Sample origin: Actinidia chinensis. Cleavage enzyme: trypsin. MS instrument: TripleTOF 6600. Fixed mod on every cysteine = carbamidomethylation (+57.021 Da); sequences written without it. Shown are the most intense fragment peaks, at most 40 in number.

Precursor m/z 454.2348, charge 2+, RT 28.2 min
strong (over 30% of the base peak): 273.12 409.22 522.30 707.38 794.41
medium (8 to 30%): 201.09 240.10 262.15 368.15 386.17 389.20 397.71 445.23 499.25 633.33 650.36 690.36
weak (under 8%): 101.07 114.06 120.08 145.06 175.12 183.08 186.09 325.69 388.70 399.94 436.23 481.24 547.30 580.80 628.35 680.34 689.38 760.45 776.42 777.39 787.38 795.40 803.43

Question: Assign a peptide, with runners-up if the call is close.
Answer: {"(+42.01)-ASGQLFSR": "almost certain"}

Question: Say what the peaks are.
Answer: 101.07: Imm-Q, 114.06: b1, 120.08: Imm-F, 145.06: internal SG, 175.12: y1, 183.08: b2-H2O, 201.09: b2, 240.10: b3-H2O, 262.15: y2, 273.12: internal SGQ, 325.69: y5++, 368.15: b4-H2O, 386.17: b4, 388.70: y7-H2O++, 389.20: y7-NH3++, 397.71: y7++, 409.22: y3, 445.23: prec-H2O++, 481.24: b5-H2O, 499.25: b5, 522.30: y4, 633.33: y5-NH3, 650.36: y5, 689.38: y6-H2O, 690.36: y6-NH3, 707.38: y6, 776.42: y7-H2O, 777.39: y7-NH3, 794.41: y7

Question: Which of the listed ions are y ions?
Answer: y1, y2, y3, y4, y5, y6 and y7.

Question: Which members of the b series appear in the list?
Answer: b1, b2, b4 and b5.